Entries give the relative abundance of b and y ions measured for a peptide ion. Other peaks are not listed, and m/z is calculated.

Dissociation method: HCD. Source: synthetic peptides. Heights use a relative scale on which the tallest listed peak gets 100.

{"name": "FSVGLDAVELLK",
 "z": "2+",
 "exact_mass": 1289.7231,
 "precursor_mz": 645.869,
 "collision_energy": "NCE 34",
 "msms": [[147.113, 46, "y1+"], [235.108, 55, "b2+"], [260.197, 29, "y2+"], [373.281, 29, "y3+"], [391.198, 17, "b4+"], [502.324, 51, "y4+"], [672.429, 35, "y6+"], [787.456, 45, "y7+"], [900.540, 23, "y8+"], [957.562, 100, "y9+"]]}

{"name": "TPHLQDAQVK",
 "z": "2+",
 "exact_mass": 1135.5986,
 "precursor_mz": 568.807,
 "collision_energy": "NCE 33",
 "msms": [[147.113, 21, "y1+"], [199.108, 6, "b2+"], [246.181, 16, "y2+"], [336.167, 11, "b3+"], [346.672, 1, "b6++"], [374.240, 3, "y3+"], [382.190, 2, "b7++"], [401.227, 1, "y7++"], [445.277, 16, "y4+"], [446.220, 1, "b8++"], [449.251, 4, "b4+"], [469.756, 100, "y8++"], [518.283, 19, "y9++"], [560.304, 13, "y5+"], [577.309, 2, "b5+"], [688.362, 27, "y6+"], [692.336, 4, "b6+"], [763.373, 6, "b7+"], [801.446, 34, "y7+"], [891.432, 8, "b8+"], [938.505, 14, "y8+"], [990.500, 2, "b9+"], [1035.558, 1, "y9+"]]}

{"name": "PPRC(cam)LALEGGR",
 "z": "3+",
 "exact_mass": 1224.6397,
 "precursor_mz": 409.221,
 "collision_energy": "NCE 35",
 "msms": [[175.119, 18, "y1+"], [195.113, 1, "b2+"], [232.140, 2, "y2+"], [256.126, 6, "b4++"], [266.148, 1, "y5++"], [289.162, 23, "y3+"], [312.668, 7, "b5++"], [348.187, 9, "b6++"], [351.214, 1, "b3+"], [418.204, 25, "y4+"], [469.250, 1, "b8++"], [497.761, 2, "b9++"], [511.245, 1, "b4+"], [516.274, 3, "y9++"], [531.289, 17, "y5+"], [564.801, 100, "y10++"], [602.326, 7, "y6+"], [624.329, 5, "b5+"], [695.366, 13, "b6+"], [715.410, 3, "y7+"], [808.450, 3, "b7+"], [875.440, 5, "y8+"]]}

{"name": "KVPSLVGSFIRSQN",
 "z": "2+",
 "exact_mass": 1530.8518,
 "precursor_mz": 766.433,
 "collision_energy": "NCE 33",
 "msms": [[133.061, 17, "y1+"], [228.171, 16, "b2+"], [341.218, 3, "b7++"], [348.151, 3, "y3+"], [504.252, 14, "y4+"], [617.337, 7, "y5+"], [652.852, 63, "y12++"], [702.386, 13, "y13++"], [764.405, 12, "y6+"], [851.437, 19, "y7+"], [908.458, 100, "y8+"], [1007.527, 46, "y9+"], [1120.611, 15, "y10+"], [1207.643, 18, "y11+"], [1304.696, 54, "y12+"], [1403.764, 4, "y13+"]]}

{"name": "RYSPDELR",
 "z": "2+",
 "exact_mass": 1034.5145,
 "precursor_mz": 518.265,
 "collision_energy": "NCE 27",
 "msms": [[175.119, 25, "y1+"], [288.203, 100, "y2+"], [320.172, 3, "b2+"], [374.667, 2, "b6++"], [407.204, 5, "b3+"], [417.246, 51, "y3+"], [504.257, 1, "b4+"], [619.283, 62, "b5+"], [629.325, 5, "y5+"], [716.357, 7, "y6+"], [748.326, 85, "b6+"], [861.410, 18, "b7+"], [879.421, 16, "y7+"]]}

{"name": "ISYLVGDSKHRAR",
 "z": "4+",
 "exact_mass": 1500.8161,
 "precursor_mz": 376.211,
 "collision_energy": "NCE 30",
 "msms": [[175.119, 17, "y1+"], [201.123, 7, "b2+"], [246.156, 5, "y2+"], [252.153, 4, "y6+++"], [270.162, 6, "y4++"], [334.209, 3, "y5++"], [364.187, 10, "b3+"], [377.725, 54, "y6++"], [380.220, 1, "y10+++"], [435.239, 8, "y7++"], [463.749, 87, "y8++"], [477.271, 2, "b4+"], [513.284, 100, "y9++"], [539.316, 3, "y4+"], [569.826, 77, "y10++"], [651.357, 4, "y11++"]]}

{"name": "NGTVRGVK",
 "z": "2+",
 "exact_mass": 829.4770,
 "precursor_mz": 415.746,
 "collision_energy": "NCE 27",
 "msms": [[147.113, 92, "y1+"], [172.072, 23, "b2+"], [273.119, 8, "b3+"], [303.203, 12, "y3+"], [358.724, 100, "y7++"], [459.304, 9, "y4+"], [558.372, 44, "y5+"], [585.310, 12, "b6+"], [659.420, 49, "y6+"], [684.379, 62, "b7+"], [716.441, 67, "y7+"]]}

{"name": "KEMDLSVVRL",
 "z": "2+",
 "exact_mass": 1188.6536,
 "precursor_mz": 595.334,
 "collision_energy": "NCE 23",
 "msms": [[132.102, 3, "y1+"], [258.145, 11, "b2+"], [288.203, 6, "y2+"], [387.271, 8, "y3+"], [389.185, 11, "b3+"], [486.340, 9, "y4+"], [504.212, 32, "b4+"], [529.787, 29, "b9++"], [573.372, 38, "y5+"], [617.296, 14, "b5+"], [686.456, 53, "y6+"], [704.328, 4, "b6+"], [801.483, 29, "y7+"], [803.397, 5, "b7+"], [902.465, 6, "b8+"], [932.523, 85, "y8+"], [1061.566, 100, "y9+"]]}

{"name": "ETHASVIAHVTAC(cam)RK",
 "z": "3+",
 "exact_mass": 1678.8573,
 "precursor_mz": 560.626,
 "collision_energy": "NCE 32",
 "msms": [[147.113, 8, "y1+"], [231.098, 4, "b2+"], [367.703, 6, "y6++"], [368.156, 14, "b3+"], [436.232, 28, "y7++"], [439.194, 8, "b4+"], [463.245, 5, "y3+"], [471.751, 13, "y8++"], [473.741, 29, "b9++"], [523.275, 8, "b10++"], [526.226, 5, "b5+"], [528.293, 10, "y9++"], [534.282, 29, "y4+"], [577.827, 7, "y10++"], [621.343, 55, "y11++"], [625.294, 5, "b6+"], [635.329, 100, "y5+"], [656.861, 63, "y12++"], [725.391, 21, "y13++"], [734.398, 58, "y6+"], [738.378, 8, "b7+"], [767.383, 2, "b14++"], [809.415, 23, "b8+"], [871.457, 13, "y7+"], [942.494, 9, "y8+"], [1055.578, 3, "y9+"]]}

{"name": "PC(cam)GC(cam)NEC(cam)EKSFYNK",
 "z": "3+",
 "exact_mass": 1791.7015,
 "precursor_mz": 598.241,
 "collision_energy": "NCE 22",
 "msms": [[147.113, 13, "y1+"], [258.091, 34, "b2+"], [261.156, 8, "y2+"], [315.112, 2, "b3+"], [393.711, 6, "y6++"], [424.219, 3, "y3+"], [458.232, 2, "y7++"], [475.143, 4, "b4+"], [538.247, 13, "y8++"], [571.287, 4, "y4+"], [611.718, 7, "b10++"], [658.320, 17, "y5+"], [659.790, 3, "y10++"], [685.252, 7, "b11++"], [718.228, 10, "b6+"], [739.806, 5, "y11++"], [766.784, 7, "b12++"], [768.316, 100, "y12++"], [786.414, 5, "y6+"], [823.805, 11, "b13++"], [848.332, 73, "y13++"], [878.259, 4, "b7+"], [915.457, 4, "y7+"], [1007.302, 8, "b8+"], [1075.488, 1, "y8+"]]}